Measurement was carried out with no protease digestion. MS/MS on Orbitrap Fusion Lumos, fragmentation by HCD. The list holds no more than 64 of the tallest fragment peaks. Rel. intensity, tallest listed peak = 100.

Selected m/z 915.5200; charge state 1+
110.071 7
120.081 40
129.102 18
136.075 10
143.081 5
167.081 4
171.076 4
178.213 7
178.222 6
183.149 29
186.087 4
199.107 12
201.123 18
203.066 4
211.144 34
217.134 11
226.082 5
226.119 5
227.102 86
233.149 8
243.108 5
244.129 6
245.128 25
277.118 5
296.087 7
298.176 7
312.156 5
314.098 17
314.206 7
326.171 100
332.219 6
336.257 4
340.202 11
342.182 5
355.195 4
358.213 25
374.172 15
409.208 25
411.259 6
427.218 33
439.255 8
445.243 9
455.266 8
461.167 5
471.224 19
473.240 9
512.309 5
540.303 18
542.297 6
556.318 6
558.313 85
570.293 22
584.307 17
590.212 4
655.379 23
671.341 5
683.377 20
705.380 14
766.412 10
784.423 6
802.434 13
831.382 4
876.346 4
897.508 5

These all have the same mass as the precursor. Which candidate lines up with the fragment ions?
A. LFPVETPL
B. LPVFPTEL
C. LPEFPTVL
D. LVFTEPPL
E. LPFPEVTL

LPFPEVTL, labeled E. How many b and y ions match? 5 for A, 5 for B, 6 for C, 2 for D and 11 for E.

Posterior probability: 99%
Fragment ions:
mz,ion
326.171,internal-PEV
558.313,y5
120.081,imm. F
211.144,b2
427.218,internal-PEVT
183.149,a2
358.213,b3
655.379,a6
570.293,internal-PFPEV
683.377,b6
471.224,internal-PFPE
540.303,y5-H2O
584.307,b5
374.172,internal-FPE
705.380,y6
802.434,y7
766.412,b7-H2O
473.240,internal-FPEV
233.149,y2
455.266,b4
314.206,y3-H2O
784.423,b7
332.219,y3
671.341,internal-PFPEVT
897.508,parent-H2O
342.182,internal-PFP